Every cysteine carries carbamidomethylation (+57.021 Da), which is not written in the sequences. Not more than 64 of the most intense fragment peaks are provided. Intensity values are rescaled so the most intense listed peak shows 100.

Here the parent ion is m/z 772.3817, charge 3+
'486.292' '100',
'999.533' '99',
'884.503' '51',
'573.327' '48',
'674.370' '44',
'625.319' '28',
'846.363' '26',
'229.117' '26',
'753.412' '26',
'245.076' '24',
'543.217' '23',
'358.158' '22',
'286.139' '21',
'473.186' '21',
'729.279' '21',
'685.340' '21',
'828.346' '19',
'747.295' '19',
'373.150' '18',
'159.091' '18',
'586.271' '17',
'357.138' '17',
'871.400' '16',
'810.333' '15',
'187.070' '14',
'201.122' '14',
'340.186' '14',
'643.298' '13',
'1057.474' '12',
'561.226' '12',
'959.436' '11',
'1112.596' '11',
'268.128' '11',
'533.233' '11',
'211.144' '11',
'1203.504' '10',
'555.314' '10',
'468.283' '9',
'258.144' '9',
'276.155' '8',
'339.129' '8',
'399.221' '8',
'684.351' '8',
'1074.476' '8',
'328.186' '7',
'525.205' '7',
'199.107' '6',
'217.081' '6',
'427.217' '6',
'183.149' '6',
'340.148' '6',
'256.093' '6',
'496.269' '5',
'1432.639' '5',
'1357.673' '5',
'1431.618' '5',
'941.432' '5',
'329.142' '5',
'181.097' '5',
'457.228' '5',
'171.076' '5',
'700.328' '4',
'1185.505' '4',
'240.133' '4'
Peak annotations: 276.16 y2 +EK | 486.29 y4 +PL | 573.33 y5 +S | 674.37 y6 +T | 884.50 y8 +LP | 999.53 y9 +D | 187.07 b2 +AD | 561.23 b5 +STW | 747.30 b7 +GE | 846.36 b8 +V | 959.44 b9 +L | 1074.48 b10 +D | 1203.50 b11 +E | 1431.62 b13 +LD | 258.14 y2-H2O | 468.28 y4-H2O | 555.31 y5-H2O | 753.41 y7-H2O | 256.09 b3-H2O | 357.14 b4-H2O | 543.22 b5-H2O | 729.28 b7-H2O | 828.35 b8-H2O | 941.43 b9-H2O | 1185.51 b11-H2O | 533.23 a5 | 181.10 internal PT-H2O | 183.15 internal LP-CO | 199.11 internal PT | 201.12 internal EV-CO | 211.14 internal LP | 217.08 internal DE-CO | 229.12 internal EV | 245.08 internal DE | 268.13 internal GEV-H2O | 286.14 internal GEV | 328.19 internal VLD | 340.15 internal LDE-H2O | 340.19 internal PLE | 358.16 internal LDE | 373.15 internal WGE | 399.22 internal GEVL | 427.22 internal DLPT | 457.23 internal EVLD | 473.19 internal DELD | 625.32 internal PTSPLE | 159.09 imm W
Rank 1: ADSTWGEVLDELDLPTSPLEK (almost certain, 99%)
Modifications: none; Calculated monoisotopic mass: 2314.1216 Da; Backbone bonds with an ion: 13 of 20; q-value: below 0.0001; Protein: WW domain-containing protein (SMACR_12886, A0A8S8ZYV8); Position in protein: 2035-2055; Protein's organism: Sordaria macrospora; Neutral mass: 2314.123 Da

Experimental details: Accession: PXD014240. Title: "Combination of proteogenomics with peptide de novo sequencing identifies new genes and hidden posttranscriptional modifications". Sampled organism(s): Sordaria macrospora. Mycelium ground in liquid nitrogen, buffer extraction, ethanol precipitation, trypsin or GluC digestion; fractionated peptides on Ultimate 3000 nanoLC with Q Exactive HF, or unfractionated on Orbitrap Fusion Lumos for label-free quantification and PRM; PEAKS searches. Recorded for this sample: strain: R19027 (wild type); genotype: wild type; genome: PRJNA391581; material: mycelium; time: 7 days; medium: BMM liquid medium; method: trypsin digestion, pH 8. Protein digestion was performed with trypsin.